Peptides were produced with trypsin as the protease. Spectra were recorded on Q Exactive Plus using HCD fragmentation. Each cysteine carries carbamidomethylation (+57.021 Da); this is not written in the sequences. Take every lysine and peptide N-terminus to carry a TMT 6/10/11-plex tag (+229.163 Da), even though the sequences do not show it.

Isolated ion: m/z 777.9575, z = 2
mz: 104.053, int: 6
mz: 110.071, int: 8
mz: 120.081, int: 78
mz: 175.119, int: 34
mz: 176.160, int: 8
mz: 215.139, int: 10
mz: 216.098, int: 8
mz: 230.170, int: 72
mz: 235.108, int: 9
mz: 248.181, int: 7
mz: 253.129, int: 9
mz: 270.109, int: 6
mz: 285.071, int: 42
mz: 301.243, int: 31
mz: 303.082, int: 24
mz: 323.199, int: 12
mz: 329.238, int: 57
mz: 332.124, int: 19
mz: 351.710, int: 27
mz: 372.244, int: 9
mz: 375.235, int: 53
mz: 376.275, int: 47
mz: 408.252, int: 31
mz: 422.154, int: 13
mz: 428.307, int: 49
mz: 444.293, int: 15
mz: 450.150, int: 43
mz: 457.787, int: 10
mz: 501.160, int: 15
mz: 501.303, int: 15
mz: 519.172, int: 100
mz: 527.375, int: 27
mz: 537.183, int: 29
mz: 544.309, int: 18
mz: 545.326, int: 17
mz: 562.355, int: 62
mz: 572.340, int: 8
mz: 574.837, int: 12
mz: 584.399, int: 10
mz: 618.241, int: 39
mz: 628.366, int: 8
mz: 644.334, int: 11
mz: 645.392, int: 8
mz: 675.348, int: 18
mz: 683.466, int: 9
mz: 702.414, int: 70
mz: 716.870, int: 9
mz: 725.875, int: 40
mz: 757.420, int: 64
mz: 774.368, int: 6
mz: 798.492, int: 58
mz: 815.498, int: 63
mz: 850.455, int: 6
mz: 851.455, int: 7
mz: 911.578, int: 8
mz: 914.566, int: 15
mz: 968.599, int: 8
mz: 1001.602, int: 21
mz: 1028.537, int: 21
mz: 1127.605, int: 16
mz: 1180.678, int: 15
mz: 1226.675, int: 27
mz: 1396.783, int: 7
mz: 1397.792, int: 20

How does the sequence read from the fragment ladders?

The precursor at m/z 777.9575 with charge 2+ has a neutral mass of 1553.900 Da.

Reading from the C-terminal end, the y series starts at water plus a proton (19.018):
y1 175.119: +156.101 = R
y3 375.235: +200.116 = perhaps L/I + S, or T + V (order unknown)
y? 644.334: +269.099 = an unassigned stretch
y? 757.420: +113.086 = L/I
y? 1028.537: +271.117 = perhaps D + R (order unknown)
y? 1127.605: +99.068 = V
y? 1226.675: +99.070 = V
Whole peptide (MH+) minus the last y ion: 328.23 = V with the terminal +229.16

From the N-terminus, the b series, with one proton (1.007) as its origin:
b1 329.238: +328.231 = V with the terminal +229.16
b2 428.307: +99.069 = V
b3 527.375: +99.068 = V
b4 584.399: +57.024 = G
b5 683.466: +99.067 = V
b6 798.492: +115.026 = D
b7 911.578: +113.086 = L/I
b8 968.599: +57.021 = G
b10 1180.678: +212.079 = perhaps D + P (order unknown)
MH+ minus water minus the last b ion: 356.22 = an unassigned stretch

Reading, N- to C-terminus: VVVGVDLG[212.079][200.116]R (unresolved stretches are given as masses). Each L may be isoleucine.

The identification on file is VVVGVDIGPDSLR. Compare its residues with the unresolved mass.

212.079 = PD (calculated 212.080)
200.116 = SL (calculated 200.116)
The peptide's calculated mass is 1553.898 Da.

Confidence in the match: 99%
Peaks accounted for: y1 = 175.12, cleaved tag = 230.17, int. GPD = 270.11, a1 = 301.24, b1 = 329.24, y3 = 375.24, b2 = 428.31, b3 = 527.38, b4 = 584.40, y6 = 644.33, b5 = 683.47, y7 = 757.42, b6 = 798.49, b7 = 911.58, b8 = 968.60, y10 = 1028.54, y11 = 1127.61, b10 = 1180.68, y12 = 1226.68